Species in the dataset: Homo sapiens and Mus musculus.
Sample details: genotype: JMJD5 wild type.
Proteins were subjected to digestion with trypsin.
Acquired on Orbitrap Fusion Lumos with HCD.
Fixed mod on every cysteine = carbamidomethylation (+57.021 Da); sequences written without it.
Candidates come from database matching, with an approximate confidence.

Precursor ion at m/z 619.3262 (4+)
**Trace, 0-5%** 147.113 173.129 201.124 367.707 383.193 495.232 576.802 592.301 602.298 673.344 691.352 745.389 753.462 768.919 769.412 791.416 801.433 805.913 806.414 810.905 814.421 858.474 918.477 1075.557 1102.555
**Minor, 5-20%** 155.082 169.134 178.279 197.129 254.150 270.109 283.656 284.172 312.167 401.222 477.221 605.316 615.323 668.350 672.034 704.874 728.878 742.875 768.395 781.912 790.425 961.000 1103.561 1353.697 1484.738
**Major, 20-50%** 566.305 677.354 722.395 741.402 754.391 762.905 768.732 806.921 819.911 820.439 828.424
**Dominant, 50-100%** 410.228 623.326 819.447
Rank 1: [Carbamyl]-KPGDLSDELRISLGMPVGPNAHK [40%]
Ions assigned: [(147.113, "y(1)"), (284.172, "y(2)"), (566.305, "y(5)"), (283.656, "y(5)^2"), (623.326, "y(6)"), (312.167, "y(6)^2"), (722.395, "y(7)"), (819.447, "y(8)"), (410.228, "y(8)^2"), (961.000, "y(18)^2"), (1103.561, "y(21)^2"), (768.395, "y(22)^3"), (762.905, "b(14)^2"), (828.424, "b(15)^2"), (155.082, "b(3)-NH3^2"), (754.391, "b(14)-NH3^2"), (819.911, "b(15)-NH3^2"), (169.134, "int(PV-CO)"), (173.129, "int(LS-CO)"), (197.129, "int(PV)"), (201.124, "int(LS)"), (254.150, "int(PVG)"), (270.109, "int(PGD)"), (383.193, "int(PGDL)"), (768.732, "y(22)^3 isotope")]